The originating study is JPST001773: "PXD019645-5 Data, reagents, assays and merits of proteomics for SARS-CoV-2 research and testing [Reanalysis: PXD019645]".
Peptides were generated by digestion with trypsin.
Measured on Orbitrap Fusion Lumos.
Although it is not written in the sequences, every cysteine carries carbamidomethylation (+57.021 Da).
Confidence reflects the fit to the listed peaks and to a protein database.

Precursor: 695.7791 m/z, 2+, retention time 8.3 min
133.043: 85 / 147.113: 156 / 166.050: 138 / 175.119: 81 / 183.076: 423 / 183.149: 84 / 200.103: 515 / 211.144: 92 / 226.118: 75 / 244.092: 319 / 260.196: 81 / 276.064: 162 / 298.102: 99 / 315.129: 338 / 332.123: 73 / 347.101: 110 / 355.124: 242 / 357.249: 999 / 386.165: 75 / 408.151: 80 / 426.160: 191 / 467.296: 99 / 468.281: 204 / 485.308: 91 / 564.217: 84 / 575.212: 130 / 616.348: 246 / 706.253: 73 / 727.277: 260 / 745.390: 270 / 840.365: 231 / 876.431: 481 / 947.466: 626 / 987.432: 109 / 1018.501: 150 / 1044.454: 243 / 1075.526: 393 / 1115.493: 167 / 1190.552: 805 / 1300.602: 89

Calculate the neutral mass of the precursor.
The neutral mass is 1389.544 Da, from (m/z − 1.00728) × 2.

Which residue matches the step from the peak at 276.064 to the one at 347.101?
Taking the difference yields 71.037, in agreement with alanine (A), residue mass 71.037.

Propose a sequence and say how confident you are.
CDAGFIYCNDR - 99%

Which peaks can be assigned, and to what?
727.277 y5, 1044.454 y8, 840.365 y6, 1115.493 y9, 276.064 b2, 347.101 b3, 987.432 y7, 133.043 a1, 564.217 y4, 175.119 y1